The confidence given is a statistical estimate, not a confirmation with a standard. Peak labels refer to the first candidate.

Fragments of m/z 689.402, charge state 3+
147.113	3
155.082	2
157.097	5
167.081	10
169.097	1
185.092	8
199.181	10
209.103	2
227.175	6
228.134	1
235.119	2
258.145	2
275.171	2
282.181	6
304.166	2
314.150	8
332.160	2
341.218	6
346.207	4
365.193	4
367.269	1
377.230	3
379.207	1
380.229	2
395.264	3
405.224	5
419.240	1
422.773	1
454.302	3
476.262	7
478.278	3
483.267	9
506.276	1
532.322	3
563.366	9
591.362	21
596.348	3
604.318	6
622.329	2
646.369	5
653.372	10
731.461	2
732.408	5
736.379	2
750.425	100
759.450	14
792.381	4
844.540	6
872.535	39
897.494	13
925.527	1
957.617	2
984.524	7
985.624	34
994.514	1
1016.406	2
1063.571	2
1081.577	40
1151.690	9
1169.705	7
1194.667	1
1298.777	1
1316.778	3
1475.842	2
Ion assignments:
147.113	y1
155.082	internal-PG
157.097	internal-PS-CO
167.081	internal-PS-H2O
169.097	internal-PA
185.092	internal-PS
199.181	a2
209.103	internal-HA
227.175	b2
228.134	internal-LN
235.119	internal-HP
258.145	y2-NH3
275.171	y2
282.181	internal-PAL
314.150	internal-PSF-H2O
332.160	internal-PSF
341.218	b3
346.207	y3
365.193	internal-NIH
379.207	internal-GLHA
380.229	b7++
395.264	internal-PALL
405.224	internal-PGLH
419.240	internal-IHPA
454.302	b4
476.262	internal-PGLHA
478.278	internal-LNIH
483.267	y4
563.366	a5
591.362	b5
596.348	y5
604.318	internal-PGLHAQ
653.372	y6
731.461	a7
750.425	y7
759.450	b7
844.540	a8
872.535	b8
897.494	y8
984.524	y9
985.624	b9
1063.571	y10-H2O
1081.577	y10
1151.690	b11-H2O
1169.705	b11
1194.667	y11
1316.778	b12
1475.842	y14
Proposed peptides: {"ILNIHPALLPSFPGLHAQK": "very strong"}
Elemental formula: C98H156N26O23 | Monoisotopic mass: 2065.1837 Da | Intensity explained: 92% | Backbone bonds with an ion: 16 of 18 | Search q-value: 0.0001

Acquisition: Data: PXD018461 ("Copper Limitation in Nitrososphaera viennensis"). The analysed material came from Nitrososphaera viennensis EN76. The study examines how the soil ammonia-oxidizing archaeon Nitrososphaera viennensis responds to copper limitation induced by the chelator TETA. Transcriptomics compared copper-limited and copper-replete cultures. Proteomics covered only two copper-limited cultures harvested on day 13, with no control proteomes. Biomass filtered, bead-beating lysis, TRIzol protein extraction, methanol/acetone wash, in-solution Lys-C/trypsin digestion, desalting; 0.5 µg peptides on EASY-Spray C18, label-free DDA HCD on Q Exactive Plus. Proteins were subjected to digestion with trypsin. The peptides were measured on Q Exactive Plus. Processing: isotope clusters collapsed and converted to charge 1; other peaks left as measured.